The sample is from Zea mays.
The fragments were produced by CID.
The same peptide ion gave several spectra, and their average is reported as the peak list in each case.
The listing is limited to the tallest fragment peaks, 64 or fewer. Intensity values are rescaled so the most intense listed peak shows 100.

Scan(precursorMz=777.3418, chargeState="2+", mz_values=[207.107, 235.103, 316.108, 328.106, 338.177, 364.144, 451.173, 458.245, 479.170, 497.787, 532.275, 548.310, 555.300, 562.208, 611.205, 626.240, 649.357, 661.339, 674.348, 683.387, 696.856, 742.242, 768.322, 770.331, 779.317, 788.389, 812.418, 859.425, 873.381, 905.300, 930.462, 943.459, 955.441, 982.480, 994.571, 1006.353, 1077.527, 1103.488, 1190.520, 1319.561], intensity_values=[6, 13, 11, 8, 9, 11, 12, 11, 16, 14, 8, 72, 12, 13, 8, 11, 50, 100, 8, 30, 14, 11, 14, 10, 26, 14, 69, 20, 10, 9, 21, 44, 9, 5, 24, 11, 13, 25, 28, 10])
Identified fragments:
207.107 → a2
235.103 → b2
338.177 → y2
364.144 → b3
451.173 → b4
548.310 → y4
611.205 → b5
649.357 → y5
742.242 → b6
768.322 → prec-H2O^2
812.418 → y6
905.300 → b7
943.459 → y7
1006.353 → b8
1103.488 → y8
1190.520 → y9
1319.561 → y10
Matches: {"YAESC(cam)MYTPIYR": 0.99}
PTMs: carbamidomethylation on C5
Elemental formula: C69H100N16O21S2
Matched intensity: 50%
Residues whose order the peaks leave open: Y1-A2, P9-I10, Y11-R12